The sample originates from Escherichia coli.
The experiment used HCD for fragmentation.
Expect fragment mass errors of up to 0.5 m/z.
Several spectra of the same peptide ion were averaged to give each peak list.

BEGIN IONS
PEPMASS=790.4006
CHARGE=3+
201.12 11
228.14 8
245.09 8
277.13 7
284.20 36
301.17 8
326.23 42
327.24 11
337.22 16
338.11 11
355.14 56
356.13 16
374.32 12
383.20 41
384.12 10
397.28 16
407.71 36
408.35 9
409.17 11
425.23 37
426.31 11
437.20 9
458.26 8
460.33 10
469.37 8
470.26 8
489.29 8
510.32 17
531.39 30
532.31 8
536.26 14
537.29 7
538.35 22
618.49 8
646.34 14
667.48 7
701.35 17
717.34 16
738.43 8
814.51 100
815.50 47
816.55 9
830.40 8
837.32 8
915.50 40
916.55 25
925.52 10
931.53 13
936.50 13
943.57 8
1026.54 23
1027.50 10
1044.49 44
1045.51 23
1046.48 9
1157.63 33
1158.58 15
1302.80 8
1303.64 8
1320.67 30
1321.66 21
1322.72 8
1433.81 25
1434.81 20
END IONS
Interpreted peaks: y4 = 460.33 | y5 = 531.39 | y6 = 646.34 | y8 = 814.51 | y8++ = 407.71 | y9 = 915.50 | y9++ = 458.26 | y10 = 1044.49 | y11 = 1157.63 | y12 = 1320.67 | y13 = 1433.81 | b3 = 284.20 | b4 = 383.20 | b7 = 738.43 | b8 = 837.32 | b9 = 936.50 | y10-H2O = 1026.54 | y12-H2O = 1302.80 | y12-NH3 = 1303.64 | a4 = 355.14 | y7 or y13++ = 717.34 | b4 isotope = 384.12 | y5 isotope = 532.31 | y8 isotope = 815.50 | y9 isotope = 916.55 | y10 isotope = 1045.51 | y11 isotope = 1158.58 | y12 isotope = 1321.66 | y13 isotope = 1434.81
Best hit: E[-18.0106]N[+0.9840]GVEPEVVLYLETPADAATLR
Probability correct: 99%
Mods: cyclisation to pyroglutamate on E1 and deamidation on N2 | Explained intensity: 63% | Bond coverage: 13 of 21 | Source protein: Uncharacterized protein YfgD (yfgD, P76569) | Species: Escherichia coli | Stretches of unproven order: E1-G3, E5-E7, P15-A16, A19-R22